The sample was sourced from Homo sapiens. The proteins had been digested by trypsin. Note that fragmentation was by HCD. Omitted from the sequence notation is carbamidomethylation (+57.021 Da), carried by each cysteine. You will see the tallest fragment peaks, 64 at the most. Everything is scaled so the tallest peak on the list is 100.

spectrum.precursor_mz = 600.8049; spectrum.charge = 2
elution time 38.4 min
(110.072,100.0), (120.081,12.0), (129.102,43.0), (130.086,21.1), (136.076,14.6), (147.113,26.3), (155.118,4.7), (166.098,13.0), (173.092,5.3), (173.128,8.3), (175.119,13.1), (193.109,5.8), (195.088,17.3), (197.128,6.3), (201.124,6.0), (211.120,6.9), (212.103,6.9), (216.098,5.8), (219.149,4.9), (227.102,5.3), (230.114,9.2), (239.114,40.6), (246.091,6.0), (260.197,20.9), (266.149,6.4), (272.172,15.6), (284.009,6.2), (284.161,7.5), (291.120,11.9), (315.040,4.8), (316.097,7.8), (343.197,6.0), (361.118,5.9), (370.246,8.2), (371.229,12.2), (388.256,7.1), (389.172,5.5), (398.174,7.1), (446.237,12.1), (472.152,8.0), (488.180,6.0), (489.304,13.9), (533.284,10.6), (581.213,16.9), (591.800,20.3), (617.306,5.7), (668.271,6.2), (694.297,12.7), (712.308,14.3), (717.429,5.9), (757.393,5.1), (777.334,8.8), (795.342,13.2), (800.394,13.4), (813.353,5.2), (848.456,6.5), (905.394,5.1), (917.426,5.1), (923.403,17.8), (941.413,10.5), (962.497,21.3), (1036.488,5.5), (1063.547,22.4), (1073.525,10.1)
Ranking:
1. HTNMN[Deamidated]LTQLK [0.95]
Mass error: -1.3 ppm
Explained intensity: 64%
Bonds covered: 7 of 9
From protein: Serum paraoxonase/arylesterase 2 (PON2, Q15165)
Location: 250-259
Taxon: Homo sapiens
Measured neutral mass: 1199.595 Da
Residues the ladder does not order: M4-L6
Peak assignments:
immonium H 110.07
y1-H2O 129.10
y1-NH3 130.09
y1 147.11
a2 211.12
int(TQ-H2O) 212.10
int(TN) 216.10
int(TQ) 230.11
b2 239.11
int(NM) 246.09
y2 260.20
int(LTQ) 343.20
int(NMN[Deamidated]) 361.12
y3-H2O 370.25
y3-NH3 371.23
y3 388.26
b7-H2O²⁺ 398.17
y4 489.30
b5-H2O 581.21
parent-H2O²⁺ 591.80
b6-H2O 694.30
b6 712.31
b7-H2O 795.34
b7 813.35
y7 848.46
b8-H2O 923.40
b8 941.41
y8 962.50
b9-H2O 1036.49
y9 1063.55